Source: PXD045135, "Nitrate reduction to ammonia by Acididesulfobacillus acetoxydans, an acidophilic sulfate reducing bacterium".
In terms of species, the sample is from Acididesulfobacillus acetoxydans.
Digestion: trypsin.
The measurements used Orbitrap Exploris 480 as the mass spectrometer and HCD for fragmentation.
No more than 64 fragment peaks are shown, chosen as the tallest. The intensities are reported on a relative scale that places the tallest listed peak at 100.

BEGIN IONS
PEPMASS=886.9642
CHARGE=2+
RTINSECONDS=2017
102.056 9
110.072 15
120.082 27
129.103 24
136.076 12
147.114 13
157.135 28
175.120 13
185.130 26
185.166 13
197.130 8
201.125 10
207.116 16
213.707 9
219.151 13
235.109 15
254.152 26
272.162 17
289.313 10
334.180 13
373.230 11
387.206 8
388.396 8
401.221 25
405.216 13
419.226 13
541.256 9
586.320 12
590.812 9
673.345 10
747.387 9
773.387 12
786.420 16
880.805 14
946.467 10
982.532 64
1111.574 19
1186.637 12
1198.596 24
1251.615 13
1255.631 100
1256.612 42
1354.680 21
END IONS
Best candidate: AISFVGSEPVAEYIYK
ID confidence: very high, 99%
Modified residues: none
Molecular formula: C84H125N17O25
Precursor mass error: +6.0 ppm
Intensity explained: 71%
Backbone bonds with an ion: 10 of 15
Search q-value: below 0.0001
From protein: methylmalonate-semialdehyde dehydrogenase (CoA acylating) (DEACI_1159, A0A8S0Y2B4)
Residues: 228-243
Species: Acididesulfobacillus acetoxydans
Peaks accounted for: immonium E (102.056) | immonium F (120.082) | y(1)-H2O (129.103) | immonium Y (136.076) | y(1) (147.114) | a(2) (157.135) | b(2) (185.130) | internal-PV (197.130) | internal-IS (201.125) | internal-SF-CO (207.116) | internal-SF (235.109) | b(3)-H2O (254.152) | b(3) (272.162) | internal-SFV (334.180) | b(4)-H2O (401.221) | b(4) (419.226) | y(4) (586.320) | y(10)-H2O²⁺ (590.812) | b(8)-H2O (773.387) | y(6) (786.420) | y(8) (982.532) | y(9) (1111.574) | y(10) (1198.596) | y(11) (1255.631) | y(12) (1354.680)